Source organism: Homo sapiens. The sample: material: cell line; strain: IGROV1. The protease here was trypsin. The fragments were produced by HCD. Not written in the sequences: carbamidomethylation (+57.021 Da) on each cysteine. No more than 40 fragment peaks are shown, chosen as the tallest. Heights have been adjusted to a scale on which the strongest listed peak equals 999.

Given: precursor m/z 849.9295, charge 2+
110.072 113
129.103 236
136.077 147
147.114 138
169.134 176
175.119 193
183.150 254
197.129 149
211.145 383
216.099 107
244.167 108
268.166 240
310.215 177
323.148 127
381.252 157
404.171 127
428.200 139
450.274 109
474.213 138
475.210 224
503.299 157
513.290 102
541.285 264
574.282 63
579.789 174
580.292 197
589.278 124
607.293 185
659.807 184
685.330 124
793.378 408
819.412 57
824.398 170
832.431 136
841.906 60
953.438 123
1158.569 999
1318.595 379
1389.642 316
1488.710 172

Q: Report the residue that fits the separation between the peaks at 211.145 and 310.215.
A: The match is valine (V): gap 99.070, residue mass 99.068.

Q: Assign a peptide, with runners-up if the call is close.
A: LPVACPNQCGVGTVAR
Assignment confidence: 99%

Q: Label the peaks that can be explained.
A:
175.119 → y1+
503.299 → y5+
819.412 → y8+
1158.569 → y11+
579.789 → y11++
1318.595 → y12+
659.807 → y12++
1389.642 → y13+
1488.710 → y14+
793.378 → y15++
211.145 → b2+
310.215 → b3+
381.252 → b4+
541.285 → b5+
183.150 → a2+
513.290 → a5+
169.134 → internal PV-CO
197.129 → internal PV
268.166 → internal PVA
428.200 → internal PVAC
580.292 → y11++ iso1

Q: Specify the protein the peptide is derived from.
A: TNF receptor-associated factor 4 (TRAF4, Q9BUZ4), residues 217 to 232.

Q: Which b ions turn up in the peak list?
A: b2, b3, b4 and b5.

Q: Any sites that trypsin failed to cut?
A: No, none.

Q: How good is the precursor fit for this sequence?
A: The deviation from the calculated m/z of 849.9243 is +6.1 ppm.